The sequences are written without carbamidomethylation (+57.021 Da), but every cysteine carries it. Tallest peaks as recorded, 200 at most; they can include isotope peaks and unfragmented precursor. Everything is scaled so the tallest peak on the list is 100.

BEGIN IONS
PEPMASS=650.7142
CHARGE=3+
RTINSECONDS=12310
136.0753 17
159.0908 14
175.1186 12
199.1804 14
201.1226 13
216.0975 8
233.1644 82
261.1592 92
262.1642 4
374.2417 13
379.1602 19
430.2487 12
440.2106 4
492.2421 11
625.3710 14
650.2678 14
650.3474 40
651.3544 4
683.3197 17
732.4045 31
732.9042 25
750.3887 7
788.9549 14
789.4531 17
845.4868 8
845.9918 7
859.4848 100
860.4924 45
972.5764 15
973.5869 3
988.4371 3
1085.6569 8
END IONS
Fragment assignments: y1 +R (175.1186), y5 (625.3710), y7 +PH (859.4848), y7++ (430.2487), y8 +L (972.5764), y9 +L (1085.6569), y12++ +SQY (732.4045), y13++ +I (788.9549), y14++ +I (845.4868), b2 +LF (261.1592), b3 +I (374.2417), a2 (233.1644), int IS (201.1226), int SQ (216.0975), int SQY (379.1602), int ISQY (492.2421), immonium Y (136.0753), b2 isotope (262.1642), y12++ isotope (732.9042), y13++ isotope (789.4531), y14++ isotope (845.9918), y7 isotope (860.4924), y8 isotope (973.5869)
Call: LFIISQYLLPHHLLSR
Confidence: 65%
Alternatives: LFILSQYLLPHHLLSR, probability 30%
I/L variants: identical fragment masses.
Neutral mass: 1949.121 Da

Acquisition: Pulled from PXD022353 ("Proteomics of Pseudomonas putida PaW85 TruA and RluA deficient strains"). Taxon: Pseudomonas putida KT2440. The sample: strain: PaW85 (KT2440 isogenic); material: whole cells; genotype: wild type; medium: M9 glucose + casamino acids; time: mid-log phase. The enzyme used for digestion was trypsin. The measurements were made on LTQ Orbitrap XL.